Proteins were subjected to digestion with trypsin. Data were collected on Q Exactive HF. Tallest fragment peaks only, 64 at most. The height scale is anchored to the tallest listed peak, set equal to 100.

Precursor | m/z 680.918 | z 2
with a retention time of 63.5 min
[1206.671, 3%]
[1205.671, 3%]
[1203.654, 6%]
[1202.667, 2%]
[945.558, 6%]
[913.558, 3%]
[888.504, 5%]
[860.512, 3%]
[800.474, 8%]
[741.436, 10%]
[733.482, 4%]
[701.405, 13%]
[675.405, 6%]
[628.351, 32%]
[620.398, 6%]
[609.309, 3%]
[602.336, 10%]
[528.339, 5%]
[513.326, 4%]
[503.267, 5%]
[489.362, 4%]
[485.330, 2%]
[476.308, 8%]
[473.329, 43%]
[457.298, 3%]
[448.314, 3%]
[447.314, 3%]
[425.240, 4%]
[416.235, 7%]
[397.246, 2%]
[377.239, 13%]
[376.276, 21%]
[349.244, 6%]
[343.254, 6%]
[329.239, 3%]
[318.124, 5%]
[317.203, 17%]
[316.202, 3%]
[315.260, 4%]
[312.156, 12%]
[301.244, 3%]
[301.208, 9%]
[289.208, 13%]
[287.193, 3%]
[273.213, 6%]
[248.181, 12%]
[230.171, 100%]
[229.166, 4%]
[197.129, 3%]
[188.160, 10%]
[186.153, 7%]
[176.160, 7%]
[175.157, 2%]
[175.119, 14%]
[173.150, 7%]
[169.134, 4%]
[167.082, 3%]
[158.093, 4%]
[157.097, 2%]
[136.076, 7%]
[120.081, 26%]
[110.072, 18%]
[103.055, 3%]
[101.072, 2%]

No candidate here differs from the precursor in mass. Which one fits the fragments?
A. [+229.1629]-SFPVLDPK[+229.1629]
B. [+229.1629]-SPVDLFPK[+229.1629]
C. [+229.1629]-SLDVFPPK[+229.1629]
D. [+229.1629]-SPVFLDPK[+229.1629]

Selected: B, [+229.1629]-SPVDLFPK[+229.1629].

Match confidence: very strong
Explained peaks:
- y1, 376.28
- y2, 473.33
- y3, 620.40
- y4, 733.48
- b1, 317.20
- b3, 513.33
- b4, 628.35
- b5, 741.44
- b6, 888.50
- a1, 289.21
- a3, 485.33
- a6, 860.51
- internal PVD, 312.16
- internal PVDL, 425.24
- imm(F), 120.08
- intact tag, 230.17